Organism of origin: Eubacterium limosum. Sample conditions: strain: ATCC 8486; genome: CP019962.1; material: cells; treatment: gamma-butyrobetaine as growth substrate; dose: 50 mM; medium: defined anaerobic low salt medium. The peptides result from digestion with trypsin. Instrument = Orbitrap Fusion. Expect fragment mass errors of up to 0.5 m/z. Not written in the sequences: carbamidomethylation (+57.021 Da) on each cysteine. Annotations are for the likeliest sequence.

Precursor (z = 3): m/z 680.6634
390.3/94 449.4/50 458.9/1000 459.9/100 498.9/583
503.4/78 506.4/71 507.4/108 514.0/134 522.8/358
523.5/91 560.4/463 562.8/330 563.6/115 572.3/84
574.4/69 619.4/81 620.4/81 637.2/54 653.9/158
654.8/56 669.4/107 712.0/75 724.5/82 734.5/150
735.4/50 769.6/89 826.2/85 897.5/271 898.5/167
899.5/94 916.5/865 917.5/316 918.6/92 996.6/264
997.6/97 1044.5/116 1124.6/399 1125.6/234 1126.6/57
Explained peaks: y_3 (390.3); b_7^2 (449.4); y_8^2 (458.9); b_8^2 (498.9); y_4 (503.4); y_9-H2O^2 (514.0); y_9^2 (522.8); b_9^2 (562.8); y_10^2 (572.3); y_5 (574.4); b_5 (619.4); y_11^2 (653.9); b_13^2 (769.6); b_14^2 (826.2); b_7 (897.5); b_7 M+1 (898.5); y_8 (916.5); y_8 M+1 (917.5); b_8 (996.6); b_8 M+1 (997.6); y_9 (1044.5); b_9 (1124.6); b_9 M+1 (1125.6)
Putative IDs:
  ITEFQDYVQPNMALENK (near certain)
Formula: C90H138N22O30S | Precursor error: +0.7 ppm | Bond coverage: 8 of 16 | Neutral mass: 2038.968 Da